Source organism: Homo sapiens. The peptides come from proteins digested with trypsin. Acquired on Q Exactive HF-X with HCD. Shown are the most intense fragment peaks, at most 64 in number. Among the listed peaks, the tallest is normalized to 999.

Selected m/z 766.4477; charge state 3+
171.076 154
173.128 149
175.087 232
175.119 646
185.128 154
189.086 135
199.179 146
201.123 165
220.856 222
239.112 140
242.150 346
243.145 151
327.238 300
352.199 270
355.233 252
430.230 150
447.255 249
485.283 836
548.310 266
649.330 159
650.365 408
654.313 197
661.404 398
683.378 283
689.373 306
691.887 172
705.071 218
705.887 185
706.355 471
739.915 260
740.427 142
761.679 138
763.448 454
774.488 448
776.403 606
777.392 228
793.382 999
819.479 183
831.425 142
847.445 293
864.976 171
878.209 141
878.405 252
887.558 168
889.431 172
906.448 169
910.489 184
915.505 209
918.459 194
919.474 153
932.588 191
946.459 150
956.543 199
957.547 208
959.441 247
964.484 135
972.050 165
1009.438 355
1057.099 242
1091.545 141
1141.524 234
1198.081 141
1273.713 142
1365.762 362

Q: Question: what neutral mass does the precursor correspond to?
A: 2296.321 Da, calculated as (m/z − 1.00728) × 3.

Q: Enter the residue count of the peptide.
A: Its length is 21 residues.

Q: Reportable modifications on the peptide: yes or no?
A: Negative.

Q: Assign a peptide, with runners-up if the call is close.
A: AIGIITHILPEDHLLLASSKR 0.99

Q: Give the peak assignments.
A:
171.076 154 ?
173.128 149 ?
175.087 232 ?
175.119 646 y(1)
185.128 154 b(2)
189.086 135 ?
199.179 146 ?
201.123 165 ?
220.856 222 ?
239.112 140 ?
242.150 346 b(3)
243.145 151 ?
327.238 300 a(4)
352.199 270 internal-ITH
355.233 252 b(4)
430.230 150 ?
447.255 249 ?
485.283 836 ?
548.310 266 y(5)
649.330 159 ?
650.365 408 ?
654.313 197 ?
661.404 398 y(6)
683.378 283 y(12)++
689.373 306 ?
691.887 172 ?
705.071 218 y(19)+++
705.887 185 b(13)++
706.355 471 ?
739.915 260 y(13)++
740.427 142 ?
761.679 138 ?
763.448 454 ?
774.488 448 y(7)
776.403 606 ?
777.392 228 ?
793.382 999 ?
819.479 183 ?
831.425 142 ?
847.445 293 ?
864.976 171 y(15)++
878.209 141 ?
878.405 252 ?
887.558 168 y(8)
889.431 172 ?
906.448 169 ?
910.489 184 ?
915.505 209 y(16)++
918.459 194 ?
919.474 153 ?
932.588 191 b(9)
946.459 150 ?
956.543 199 ?
957.547 208 ?
959.441 247 ?
964.484 135 ?
972.050 165 y(17)++
1009.438 355 ?
1057.099 242 y(19)++
1091.545 141 ?
1141.524 234 ?
1198.081 141 ?
1273.713 142 b(12)
1365.762 362 y(12)